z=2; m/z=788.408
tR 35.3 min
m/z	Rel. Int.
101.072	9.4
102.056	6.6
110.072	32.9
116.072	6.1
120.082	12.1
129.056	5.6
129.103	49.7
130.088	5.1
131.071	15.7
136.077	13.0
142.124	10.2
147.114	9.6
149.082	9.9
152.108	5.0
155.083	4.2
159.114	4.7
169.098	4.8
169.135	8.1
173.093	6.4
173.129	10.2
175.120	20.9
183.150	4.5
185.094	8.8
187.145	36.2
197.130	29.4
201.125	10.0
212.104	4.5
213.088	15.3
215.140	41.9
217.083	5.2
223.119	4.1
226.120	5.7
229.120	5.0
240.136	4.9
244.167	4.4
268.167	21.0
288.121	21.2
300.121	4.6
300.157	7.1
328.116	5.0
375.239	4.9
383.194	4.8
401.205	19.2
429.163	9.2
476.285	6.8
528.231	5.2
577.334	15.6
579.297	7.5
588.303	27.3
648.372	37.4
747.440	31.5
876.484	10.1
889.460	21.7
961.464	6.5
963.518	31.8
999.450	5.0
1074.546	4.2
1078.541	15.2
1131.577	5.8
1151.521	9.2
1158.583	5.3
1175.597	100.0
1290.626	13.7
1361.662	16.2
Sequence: LTADPDSEVATTSLR [strong, 90%]
Modified residues: none
Molecular formula: C65H110N18O27
Theoretical neutral mass: 1574.7788 Da
Matched intensity: 68%
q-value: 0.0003
Source protein: E3 SUMO-protein ligase PIAS3 (PIAS3, Q9Y6X2)
Order not fixed by the main ion series: L1-T2, S13-L14
What each peak is: {"y1": 175.120, "y3": 375.239, "y4": 476.285, "y5": 577.334, "y6": 648.372, "y7": 747.440, "y8": 876.484, "y9": 963.518, "y10": 1078.541, "y11": 1175.597, "y11 2+": 588.303, "y12": 1290.626, "y13": 1361.662, "b2": 215.140, "b4": 401.205, "y11-H2O 2+": 579.297, "b2-H2O": 197.130, "b3-H2O": 268.167, "b4-H2O": 383.194, "a2": 187.145, "int TA-H2O": 155.083, "int TA": 173.093, "int SL-CO": 173.129, "int DP-CO": 185.094, "int SL": 201.125, "int DP": 213.088, "int SE": 217.083, "int EV": 229.120, "int TAD": 288.121, "int PDS": 300.121, "int EVA": 300.157, "int DPD": 328.116, "int PDSE": 429.163, "int PDSEV": 528.231, "E immonium": 102.056}

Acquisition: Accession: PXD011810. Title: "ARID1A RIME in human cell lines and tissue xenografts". The specimen is from Homo sapiens. Recorded for this sample: treatment: BRG1 immunoprecipitation; extract: chromatin-bound proteins (RIME); method: Q Exactive HF, data-dependent MS2, label-free. Digestion of the proteins employed trypsin. These are HCD spectra.